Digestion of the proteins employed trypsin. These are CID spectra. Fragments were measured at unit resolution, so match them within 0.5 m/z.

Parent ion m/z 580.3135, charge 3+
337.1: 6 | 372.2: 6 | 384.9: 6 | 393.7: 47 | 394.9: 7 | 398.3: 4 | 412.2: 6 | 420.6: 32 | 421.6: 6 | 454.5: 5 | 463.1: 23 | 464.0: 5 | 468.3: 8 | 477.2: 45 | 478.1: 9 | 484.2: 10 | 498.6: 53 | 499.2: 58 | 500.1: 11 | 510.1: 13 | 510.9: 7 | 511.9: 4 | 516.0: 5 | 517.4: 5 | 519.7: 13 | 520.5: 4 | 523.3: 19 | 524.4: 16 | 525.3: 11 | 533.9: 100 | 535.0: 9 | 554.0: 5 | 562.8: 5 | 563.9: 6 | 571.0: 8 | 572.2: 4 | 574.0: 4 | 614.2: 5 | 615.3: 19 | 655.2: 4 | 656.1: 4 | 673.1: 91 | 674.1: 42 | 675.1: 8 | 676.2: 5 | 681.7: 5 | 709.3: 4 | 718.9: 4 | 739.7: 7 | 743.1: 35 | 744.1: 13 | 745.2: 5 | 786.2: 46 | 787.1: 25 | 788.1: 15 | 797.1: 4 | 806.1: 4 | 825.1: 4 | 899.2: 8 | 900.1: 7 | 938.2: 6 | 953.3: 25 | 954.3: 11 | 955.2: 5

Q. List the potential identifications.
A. KVVATDEPLIYDTFK, 99%

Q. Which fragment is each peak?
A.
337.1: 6 ? | 372.2: 6 b7^2 | 384.9: 6 ? | 393.7: 47 y6^2 | 394.9: 7 ? | 398.3: 4 ? | 412.2: 6 ? | 420.6: 32 b8^2 | 421.6: 6 ? | 454.5: 5 ? | 463.1: 23 ? | 464.0: 5 ? | 468.3: 8 b9-H2O^2 | 477.2: 45 b9^2 | 478.1: 9 ? | 484.2: 10 ? | 498.6: 53 y8^2 | 499.2: 58 b5 | 500.1: 11 b5 M+1 | 510.1: 13 y4 | 510.9: 7 ? | 511.9: 4 ? | 516.0: 5 ? | 517.4: 5 ? | 519.7: 13 ? | 520.5: 4 ? | 523.3: 19 ? | 524.4: 16 ? | 525.3: 11 ? | 533.9: 100 b10^2 | 535.0: 9 ? | 554.0: 5 ? | 562.8: 5 ? | 563.9: 6 ? | 571.0: 8 ? | 572.2: 4 ? | 574.0: 4 ? | 614.2: 5 b6 | 615.3: 19 b11^2 | 655.2: 4 y5-H2O | 656.1: 4 y5-NH3 | 673.1: 91 y5 | 674.1: 42 y5 M+1 | 675.1: 8 ? | 676.2: 5 ? | 681.7: 5 ? | 709.3: 4 ? | 718.9: 4 ? | 739.7: 7 ? | 743.1: 35 b7 | 744.1: 13 b7 M+1 | 745.2: 5 ? | 786.2: 46 y6 | 787.1: 25 y6 M+1 | 788.1: 15 ? | 797.1: 4 ? | 806.1: 4 ? | 825.1: 4 ? | 899.2: 8 ? | 900.1: 7 ? | 938.2: 6 ? | 953.3: 25 b9 | 954.3: 11 b9 M+1 | 955.2: 5 ?

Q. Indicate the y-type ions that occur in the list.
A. y4, y5, y6 and y8.

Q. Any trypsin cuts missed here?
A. Yes, 1; the enzyme did not cut after K1.

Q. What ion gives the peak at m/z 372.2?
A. Ion b7^2 is the peak at m/z 372.2: the first 7 residues (KVVATDE), charge 2+.